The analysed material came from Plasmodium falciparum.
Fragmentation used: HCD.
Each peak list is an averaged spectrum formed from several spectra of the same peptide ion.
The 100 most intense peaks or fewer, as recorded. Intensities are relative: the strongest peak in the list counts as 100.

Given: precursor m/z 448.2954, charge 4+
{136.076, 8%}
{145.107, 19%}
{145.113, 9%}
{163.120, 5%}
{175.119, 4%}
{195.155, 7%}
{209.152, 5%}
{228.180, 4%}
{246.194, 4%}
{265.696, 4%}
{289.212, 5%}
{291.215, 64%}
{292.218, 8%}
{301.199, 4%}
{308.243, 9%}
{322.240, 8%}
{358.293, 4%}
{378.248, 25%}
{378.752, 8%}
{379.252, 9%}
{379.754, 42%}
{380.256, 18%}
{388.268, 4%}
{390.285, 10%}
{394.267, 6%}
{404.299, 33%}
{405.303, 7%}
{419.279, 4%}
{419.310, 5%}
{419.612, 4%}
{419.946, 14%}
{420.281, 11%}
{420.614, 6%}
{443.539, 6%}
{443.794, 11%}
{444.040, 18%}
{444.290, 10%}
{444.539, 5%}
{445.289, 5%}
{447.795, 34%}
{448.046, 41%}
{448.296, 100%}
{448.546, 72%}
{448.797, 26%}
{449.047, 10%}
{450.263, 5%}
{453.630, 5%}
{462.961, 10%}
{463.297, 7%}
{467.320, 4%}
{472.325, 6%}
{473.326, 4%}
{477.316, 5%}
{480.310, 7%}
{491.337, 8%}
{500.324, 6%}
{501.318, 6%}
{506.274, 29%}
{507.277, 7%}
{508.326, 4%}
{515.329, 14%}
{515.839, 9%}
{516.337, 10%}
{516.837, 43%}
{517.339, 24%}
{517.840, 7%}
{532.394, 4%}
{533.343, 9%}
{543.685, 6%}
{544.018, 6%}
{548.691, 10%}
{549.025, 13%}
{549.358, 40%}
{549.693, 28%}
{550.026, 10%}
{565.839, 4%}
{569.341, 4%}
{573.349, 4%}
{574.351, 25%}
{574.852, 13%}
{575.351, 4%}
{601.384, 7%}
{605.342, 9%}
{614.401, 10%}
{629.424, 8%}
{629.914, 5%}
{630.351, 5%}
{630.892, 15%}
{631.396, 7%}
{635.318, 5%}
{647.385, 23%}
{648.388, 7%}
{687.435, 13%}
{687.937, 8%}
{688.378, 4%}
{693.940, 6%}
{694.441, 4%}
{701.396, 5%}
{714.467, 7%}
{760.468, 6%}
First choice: (itraq4)-K(itraq4)LLDK(itraq4)INEIK(itraq4) (secure, 99%)
Molecular formula: C71[13C]12H148N18[15N]4O20; From protein: Merozoite surface protein 1 (MSP1, Q8I0U8); Residues: 332-341; Species: Plasmodium falciparum
Peak assignments:
* 145.107 = cleaved tag
* 265.696 = b2++
* 291.215 = y1
* 292.218 = y1 isotope
* 322.240 = b3++
* 379.754 = b4++
* 380.256 = b4++ isotope
* 404.299 = y2
* 405.303 = y2 isotope
* 419.946 = b7+++
* 420.281 = b7+++ isotope
* 420.614 = b7+++ 2nd isotope
* 443.794 = prec-H2O++++
* 444.040 = prec-NH3++++
* 444.290 = prec-NH3++++ isotope
* 444.539 = prec-NH3++++ 2nd isotope
* 448.296 = prec++++
* 448.546 = prec++++ isotope
* 448.797 = prec++++ 2nd isotope
* 449.047 = prec++++ 3rd isotope
* 462.961 = b8+++
* 463.297 = b8+++ isotope
* 500.324 = internal K(itraq4)IN
* 501.318 = internal LDK(itraq4)
* 508.326 = y6-NH3++
* 515.329 = y3-H2O
* 516.837 = y6++
* 517.339 = y6++ isotope
* 517.840 = y6++ 2nd isotope
* 533.343 = y3
* 565.839 = y7-NH3++
* 574.351 = y7++
* 574.852 = y7++ isotope
* 575.351 = y7++ 2nd isotope
* 614.401 = internal LLDK(itraq4)
* 630.892 = y8++
* 631.396 = y8++ isotope
* 647.385 = y4
* 648.388 = y4 isotope
* 687.435 = y9++
* 687.937 = y9++ isotope
* 693.940 = b8++
* 694.441 = b8++ isotope
* 760.468 = y5